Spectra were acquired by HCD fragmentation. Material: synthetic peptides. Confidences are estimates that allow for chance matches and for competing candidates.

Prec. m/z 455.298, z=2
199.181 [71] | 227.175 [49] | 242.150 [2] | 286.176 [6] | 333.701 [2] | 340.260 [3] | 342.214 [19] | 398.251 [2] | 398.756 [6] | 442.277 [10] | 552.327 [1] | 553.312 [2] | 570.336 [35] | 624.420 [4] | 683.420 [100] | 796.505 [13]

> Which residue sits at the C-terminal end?
Residue: leucine or isoleucine (L/I).

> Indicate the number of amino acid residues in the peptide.
8 amino acid residues.

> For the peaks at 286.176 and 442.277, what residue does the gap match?
The residue matching the gap of 156.101 is arginine (R), residue mass 156.101.

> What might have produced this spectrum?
{"LLLQRPGL": "99%"}

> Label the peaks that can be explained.
683.42 (y6), 199.18 (a2), 227.18 (b2), 570.34 (y5), 342.21 (y6^2+), 796.51 (y7), 442.28 (y4), 286.18 (y3), 398.76 (y7^2+), 624.42 (b5), 340.26 (b3), 398.25 (internal LQR), 242.15 (internal LQ), 553.31 (y5-17), 333.70 (y6-17^2+)

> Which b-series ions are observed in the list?
b2, b3 and b5.

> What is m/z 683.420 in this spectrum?
m/z 683.420: y6, the last 6 residues (LQRPGL), charge 1+.